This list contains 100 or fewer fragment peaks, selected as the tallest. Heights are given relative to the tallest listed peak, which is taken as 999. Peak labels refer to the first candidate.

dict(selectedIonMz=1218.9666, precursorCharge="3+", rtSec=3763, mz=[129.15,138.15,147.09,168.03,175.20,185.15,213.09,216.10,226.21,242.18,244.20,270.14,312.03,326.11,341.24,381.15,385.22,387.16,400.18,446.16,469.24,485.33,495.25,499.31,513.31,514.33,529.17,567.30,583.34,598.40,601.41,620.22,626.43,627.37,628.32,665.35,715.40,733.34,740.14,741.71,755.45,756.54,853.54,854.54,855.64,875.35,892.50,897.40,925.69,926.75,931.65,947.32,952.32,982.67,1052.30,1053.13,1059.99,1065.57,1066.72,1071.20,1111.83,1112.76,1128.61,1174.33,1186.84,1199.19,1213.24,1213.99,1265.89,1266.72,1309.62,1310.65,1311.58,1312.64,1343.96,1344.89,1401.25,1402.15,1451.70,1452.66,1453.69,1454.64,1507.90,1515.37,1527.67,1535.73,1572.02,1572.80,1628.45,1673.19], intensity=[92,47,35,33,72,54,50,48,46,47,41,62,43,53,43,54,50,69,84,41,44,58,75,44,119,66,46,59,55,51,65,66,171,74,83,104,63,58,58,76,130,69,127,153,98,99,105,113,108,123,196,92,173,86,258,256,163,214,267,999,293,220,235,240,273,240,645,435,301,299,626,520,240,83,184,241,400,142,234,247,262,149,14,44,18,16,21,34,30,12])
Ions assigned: 129.15: a2; 175.20: y1; 244.20: a3; 400.18: b4; 495.25: b5-H2O; 513.31: b5; 601.41: y12 2+; 626.43: b6; 627.37: b6 13C; 733.34: y7; 755.45: b7; 756.54: b7 13C; 854.54: b8; 855.64: b8 13C; 952.32: y18 2+; 1052.30: y20 2+; 1128.61: y32 3+; 1174.33: y22 2+; 1213.24: precursor-H2O 3+; 1265.89: y24 2+; 1343.96: y26 2+; 1401.25: y27 2+; 1452.66: b28-H2O 2+; 1515.37: y29 2+; 1572.02: y30 2+; 1628.45: y31 2+
Ranked matches:
  VGDKLLEVNGVALQDAEHHEAVEALRGAGAAVQ(+0.98)MR, 70%
  VGDKLLEVN(+0.98)GVALQDAEHHEAVEALRGAGAAVQMR, 5%
The fragments leave the site open.
Measured neutral mass: 3653.878 Da

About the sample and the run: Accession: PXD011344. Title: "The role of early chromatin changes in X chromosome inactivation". Taxon: Mus musculus. Conditions of this sample: strain: TX1072 female embryonic stem cell line or derived clone; material: embryonic stem cell nuclear extract; extract: anti-FLAG immunoprecipitation, on-bead digest. Enzyme used for proteolysis: trypsin. The peptide ions were fragmented by HCD; the mass spectrometer was Orbitrap Fusion. Expect fragment mass errors of up to 0.5 m/z.